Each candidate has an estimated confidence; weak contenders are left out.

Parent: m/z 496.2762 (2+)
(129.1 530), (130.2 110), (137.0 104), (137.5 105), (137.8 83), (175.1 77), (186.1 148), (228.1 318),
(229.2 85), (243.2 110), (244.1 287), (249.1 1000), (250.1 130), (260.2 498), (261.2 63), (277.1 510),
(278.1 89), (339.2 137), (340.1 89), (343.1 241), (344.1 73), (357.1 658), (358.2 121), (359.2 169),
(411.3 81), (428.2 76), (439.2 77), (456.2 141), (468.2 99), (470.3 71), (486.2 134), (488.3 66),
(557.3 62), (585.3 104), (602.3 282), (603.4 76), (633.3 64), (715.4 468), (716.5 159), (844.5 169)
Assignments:
260.2,y2 +KI
359.2,y3 +V
488.3,y4 +E
602.3,y5 +N
715.4,y6 +L
844.5,y7 +E
277.1,b2 +FE
633.3,b5 +LNE
243.2,y2-17
470.3,y4-18
585.3,y5-17
486.2,b4-18
249.1,a2
603.4,y5 iso1
716.5,y6 iso1
Match: FELNEVKI [0.99]
Chemical formula: C46H74N10O14; Monoisotopic mass: 990.5386 Da; Matched intensity: 49%; Source protein: Phosphoribosylformylglycinamidine synthase subunit PurS (purS, Q113W7); Protein's organism: Trichodesmium erythraeum; Order taken from the database: K7-I8

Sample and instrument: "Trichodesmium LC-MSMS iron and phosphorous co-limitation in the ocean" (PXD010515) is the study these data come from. Sample species: Trichodesmium erythraeum IMS101. The sample: strain: IMS101. Peptides were produced with trypsin as the protease. Source instrument: Orbitrap Fusion. MS2 resolution: low (0.5 m/z tolerance).